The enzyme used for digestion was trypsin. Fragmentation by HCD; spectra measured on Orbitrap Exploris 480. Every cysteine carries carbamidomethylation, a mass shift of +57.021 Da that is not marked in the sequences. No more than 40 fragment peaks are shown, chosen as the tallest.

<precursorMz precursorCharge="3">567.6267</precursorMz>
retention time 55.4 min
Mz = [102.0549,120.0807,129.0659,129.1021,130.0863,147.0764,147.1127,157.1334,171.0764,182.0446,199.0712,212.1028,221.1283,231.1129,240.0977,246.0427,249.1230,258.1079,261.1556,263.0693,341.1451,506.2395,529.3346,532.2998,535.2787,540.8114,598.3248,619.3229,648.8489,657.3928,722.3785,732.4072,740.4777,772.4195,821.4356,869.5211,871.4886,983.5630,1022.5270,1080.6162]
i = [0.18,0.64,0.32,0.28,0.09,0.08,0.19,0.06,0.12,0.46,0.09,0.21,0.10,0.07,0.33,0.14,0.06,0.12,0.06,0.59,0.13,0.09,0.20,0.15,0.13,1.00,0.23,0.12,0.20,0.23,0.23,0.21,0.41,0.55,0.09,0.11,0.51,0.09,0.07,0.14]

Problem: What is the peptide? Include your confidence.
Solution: EQFTDPNEPIRLNK
Confidence in the match: firm

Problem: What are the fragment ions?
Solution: a1+ 102.0549; imm(F) 120.0807; y1-H2O+ 129.1021; y1-NH3+ 130.0863; y1+ 147.1127; internal PN 212.1028; internal FT-CO 221.1283; internal FT-H2O 231.1129; b2-H2O+ 240.0977; internal FT 249.1230; b2+ 258.1079; y2+ 261.1556; internal PNE 341.1451; y9-NH3++ 532.2998; y9++ 540.8114; y10++ 598.3248; y11++ 648.8489; y12++ 722.3785; y6+ 740.4777; y7+ 869.5211; y8+ 983.5630; y9+ 1080.6162
Looks chimeric with: DM(+15.99)VDGAPSVVK (2+, m/z 567.28): b2+ 263.0693; y5+ 529.3346; y7+ 657.3928; y8+ 772.4195; y9+ 871.4886